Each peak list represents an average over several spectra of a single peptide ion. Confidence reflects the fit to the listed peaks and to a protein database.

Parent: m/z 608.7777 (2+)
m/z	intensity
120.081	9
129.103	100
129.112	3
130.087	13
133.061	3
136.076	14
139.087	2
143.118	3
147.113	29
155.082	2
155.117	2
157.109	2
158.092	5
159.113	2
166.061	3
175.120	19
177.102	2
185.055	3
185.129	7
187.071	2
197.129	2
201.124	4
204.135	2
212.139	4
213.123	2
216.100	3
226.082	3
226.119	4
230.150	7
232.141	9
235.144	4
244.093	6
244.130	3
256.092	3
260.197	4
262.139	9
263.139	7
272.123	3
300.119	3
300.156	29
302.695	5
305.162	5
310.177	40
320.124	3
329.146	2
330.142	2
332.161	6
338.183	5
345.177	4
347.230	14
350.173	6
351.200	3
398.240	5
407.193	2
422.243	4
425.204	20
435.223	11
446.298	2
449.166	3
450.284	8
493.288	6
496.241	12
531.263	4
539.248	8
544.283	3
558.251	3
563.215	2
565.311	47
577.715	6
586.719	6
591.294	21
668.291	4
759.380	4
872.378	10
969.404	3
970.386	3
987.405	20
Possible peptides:
- TKDGFENYDK (0.99)
Elemental formula: C53H77N13O20
Share of listed intensity explained: 43%
Order not fixed by the main ion series: G4-F5
Annotation: y1-H2O 129.103 | y1 147.113 | y8 987.405 | y3 425.204 | imm. Y 136.076 | y1-NH3 130.087 | y7 872.378 | imm. F 120.081 | y2 262.139 | y4 539.248 | b2 230.150 | b5-H2O 531.263 | b2-H2O 212.139 | y5 668.291 | b3 345.177 | y9++ 558.251 | y8-H2O 969.404 | int DGF 320.124 | y8-NH3 970.386 | y2-H2O 244.130 | int DGFE 449.166 | y3-H2O 407.193 | b2-NH3 213.123

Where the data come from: This sample is of Escherichia coli origin. Precursors were fragmented using HCD.